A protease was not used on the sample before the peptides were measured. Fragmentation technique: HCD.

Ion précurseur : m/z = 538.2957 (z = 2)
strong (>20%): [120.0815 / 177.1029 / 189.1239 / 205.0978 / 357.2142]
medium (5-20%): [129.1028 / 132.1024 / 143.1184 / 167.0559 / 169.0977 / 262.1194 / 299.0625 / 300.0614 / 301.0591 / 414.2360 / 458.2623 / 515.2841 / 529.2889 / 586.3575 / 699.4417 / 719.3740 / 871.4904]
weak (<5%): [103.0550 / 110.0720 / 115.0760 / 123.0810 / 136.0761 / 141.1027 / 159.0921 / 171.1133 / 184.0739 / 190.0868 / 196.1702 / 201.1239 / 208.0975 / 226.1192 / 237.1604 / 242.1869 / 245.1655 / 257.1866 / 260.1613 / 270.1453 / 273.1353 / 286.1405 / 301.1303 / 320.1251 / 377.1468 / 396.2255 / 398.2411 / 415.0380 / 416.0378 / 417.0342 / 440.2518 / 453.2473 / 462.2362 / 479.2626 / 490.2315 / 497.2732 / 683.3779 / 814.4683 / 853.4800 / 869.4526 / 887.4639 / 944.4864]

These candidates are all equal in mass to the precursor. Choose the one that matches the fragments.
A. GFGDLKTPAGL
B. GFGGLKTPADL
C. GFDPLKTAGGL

Answer: A

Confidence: 0.99
Explained peaks: F immonium at 120.0815, y1 at 132.1024, PA-CO internal at 141.1027, PA internal at 169.0977, y2-H2O at 171.1133, a2 at 177.1029, y2 at 189.1239, b2 at 205.0978, PAG internal at 226.1192, LK internal at 242.1869, y3 at 260.1613, b3 at 262.1194, TPA internal at 270.1453, GDL internal at 286.1405, FGD internal at 320.1251, y4 at 357.2142, b4 at 377.1468, KTPA internal at 398.2411, GDLK internal at 414.2360, y5-H2O at 440.2518, y5 at 458.2623, a5 at 462.2362, b5 at 490.2315, precursor-H2O++ at 529.2889, y6 at 586.3575, y7 at 699.4417, b7 at 719.3740, y8 at 814.4683, y9-H2O at 853.4800, b9-H2O at 869.4526, y9 at 871.4904, b9 at 887.4639, b10 at 944.4864